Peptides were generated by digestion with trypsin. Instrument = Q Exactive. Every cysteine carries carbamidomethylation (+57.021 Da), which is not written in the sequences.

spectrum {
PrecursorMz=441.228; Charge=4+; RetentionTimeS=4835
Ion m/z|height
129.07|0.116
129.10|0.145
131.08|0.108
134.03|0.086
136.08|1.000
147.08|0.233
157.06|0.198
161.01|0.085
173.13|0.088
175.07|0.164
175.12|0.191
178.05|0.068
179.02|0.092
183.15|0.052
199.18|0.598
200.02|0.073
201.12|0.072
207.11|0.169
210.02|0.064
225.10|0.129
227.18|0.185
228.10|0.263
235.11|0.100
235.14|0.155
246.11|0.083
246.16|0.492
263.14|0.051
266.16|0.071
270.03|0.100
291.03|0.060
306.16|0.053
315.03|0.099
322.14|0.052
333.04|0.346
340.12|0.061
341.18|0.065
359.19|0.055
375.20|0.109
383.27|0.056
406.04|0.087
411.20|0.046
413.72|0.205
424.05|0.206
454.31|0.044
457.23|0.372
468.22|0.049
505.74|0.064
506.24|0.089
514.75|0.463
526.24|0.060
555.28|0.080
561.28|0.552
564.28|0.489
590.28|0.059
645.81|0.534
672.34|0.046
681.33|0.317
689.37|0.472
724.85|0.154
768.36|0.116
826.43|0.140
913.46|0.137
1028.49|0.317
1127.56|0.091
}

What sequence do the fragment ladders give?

Precursor m/z 441.228, charge 4+, neutral mass 1760.883 Da.

Starting from water plus a proton (19.018), the y series reads from the C-terminus:
y1 175.12: +156.10 = R
y2 246.16: +71.04 = A
y3 375.20: +129.04 = E
y4 561.28: +186.08 = W
y5 689.37: +128.09 = K
y6 826.43: +137.06 = H
y7 913.46: +87.03 = S
y8 1028.49: +115.03 = D
y9 1127.56: +99.07 = V
MH+ - last y ion: 634.33 = residues left unassigned

From these steps alone: {634.33}VDSHKWEAR.

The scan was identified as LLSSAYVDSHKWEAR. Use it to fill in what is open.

LLSSAY weighs 634.333, for the gap of 634.33.
Its calculated mass is 1760.885 Da, and the precursor gives 1760.883.

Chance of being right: 99%
Explained peaks: 136.08 Y immonium, 147.08 internal SS-CO, 157.06 internal SS-H2O, 173.13 internal LS-CO, 175.07 internal SS, 175.12 y1, 199.18 a2, 201.12 internal LS, 207.11 internal AY-CO, 225.10 internal SH, 227.18 b2, 228.10 internal SSA-H2O, 235.11 internal AY, 235.14 internal YV-CO, 246.11 internal SSA, 246.16 y2, 263.14 internal YV, 266.16 internal HK, 340.12 internal DSH, 359.19 internal LSSA, 375.20 y3, 413.72 y6(2+), 457.23 y7(2+), 468.22 internal DSHK, 505.74 y8-H2O(2+), 514.75 y8(2+), 555.28 y9-H2O(2+), 561.28 y4, 564.28 y9(2+), 645.81 y10(2+), 681.33 y11(2+), 689.37 y5, 724.85 y12(2+), 826.43 y6, 913.46 y7, 1028.49 y8, 1127.56 y9